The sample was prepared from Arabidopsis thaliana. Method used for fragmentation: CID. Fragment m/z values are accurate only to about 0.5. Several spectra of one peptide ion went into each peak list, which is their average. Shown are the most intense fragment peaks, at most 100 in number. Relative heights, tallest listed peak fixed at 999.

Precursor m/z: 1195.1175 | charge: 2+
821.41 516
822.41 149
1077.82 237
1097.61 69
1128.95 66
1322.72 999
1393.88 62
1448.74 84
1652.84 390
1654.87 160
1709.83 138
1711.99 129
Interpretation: (itraq8)-QLC(cam)DNAGFDATDVLNK(itraq8)
Estimated confidence: tentative
Explained peaks: b4 = 821.41; b13 = 1711.99; b4 13C = 822.41